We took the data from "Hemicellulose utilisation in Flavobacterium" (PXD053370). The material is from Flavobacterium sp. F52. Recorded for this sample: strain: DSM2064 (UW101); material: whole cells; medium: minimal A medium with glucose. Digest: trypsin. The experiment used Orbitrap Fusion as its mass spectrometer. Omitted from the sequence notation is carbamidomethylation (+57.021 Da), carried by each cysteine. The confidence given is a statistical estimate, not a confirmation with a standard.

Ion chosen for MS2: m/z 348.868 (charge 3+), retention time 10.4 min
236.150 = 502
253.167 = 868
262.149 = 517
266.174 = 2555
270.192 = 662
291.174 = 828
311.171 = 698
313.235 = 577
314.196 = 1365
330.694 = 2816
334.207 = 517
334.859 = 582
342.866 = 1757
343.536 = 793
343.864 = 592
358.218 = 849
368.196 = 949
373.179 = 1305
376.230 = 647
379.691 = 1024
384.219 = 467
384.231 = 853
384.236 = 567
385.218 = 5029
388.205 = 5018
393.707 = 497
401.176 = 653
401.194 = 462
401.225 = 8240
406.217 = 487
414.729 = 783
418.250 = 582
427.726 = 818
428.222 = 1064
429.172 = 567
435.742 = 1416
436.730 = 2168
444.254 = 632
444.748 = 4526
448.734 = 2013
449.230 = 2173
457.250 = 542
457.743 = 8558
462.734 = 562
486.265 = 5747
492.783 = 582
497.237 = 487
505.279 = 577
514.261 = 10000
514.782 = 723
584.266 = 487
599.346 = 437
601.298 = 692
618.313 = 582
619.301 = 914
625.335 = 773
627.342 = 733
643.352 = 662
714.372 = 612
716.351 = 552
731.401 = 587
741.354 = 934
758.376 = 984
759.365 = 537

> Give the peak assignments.
418.250 y3 +SRR
266.174 y4++ +I
330.694 y5++ +E
388.205 y6++ +D
311.171 y7+++ +R
270.192 b2 +IR
385.218 b3 +D
514.261 b4 +E
627.342 b5 +I
714.372 b6 +S
435.742 b7++ +R
314.196 y2-NH3
401.225 y3-NH3
643.352 y5-NH3
758.376 y6-NH3
379.691 y6-NH3++
457.250 y7-H2O++
457.743 y7-NH3++
253.167 b2-NH3
368.196 b3-NH3
497.237 b4-NH3
486.265 a4
599.346 a5
342.866 prec-H2O+++
401.176 int(RDE)

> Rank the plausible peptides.
- IRDEISRR | 99%